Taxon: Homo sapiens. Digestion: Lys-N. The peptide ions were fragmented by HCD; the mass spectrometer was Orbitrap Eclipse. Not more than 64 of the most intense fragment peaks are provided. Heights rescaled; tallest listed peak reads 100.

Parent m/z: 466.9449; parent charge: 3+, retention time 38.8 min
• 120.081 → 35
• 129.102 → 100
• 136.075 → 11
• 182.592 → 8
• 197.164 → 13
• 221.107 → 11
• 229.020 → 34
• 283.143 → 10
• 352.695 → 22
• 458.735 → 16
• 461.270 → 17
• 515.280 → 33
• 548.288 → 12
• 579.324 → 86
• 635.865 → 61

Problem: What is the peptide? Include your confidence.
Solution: KIKIPDRFPER (prob. 99%)

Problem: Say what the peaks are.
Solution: [(120.08, "immonium F"), (352.70, "y5++"), (458.74, "y7++"), (461.27, "parent-NH3+++"), (515.28, "y8++"), (548.29, "y4+"), (579.32, "y9++"), (635.87, "y10++")]

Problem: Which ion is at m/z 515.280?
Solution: Peak at m/z 515.280, assigned y8++: the last 8 residues (IPDRFPER), charge 2+.

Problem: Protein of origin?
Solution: BTB/POZ domain-containing protein KCTD16 (KCTD16, Q68DU8), residues 404 to 414.

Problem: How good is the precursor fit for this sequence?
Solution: With a calculated m/z of 466.9454, the error comes to -1.0 ppm.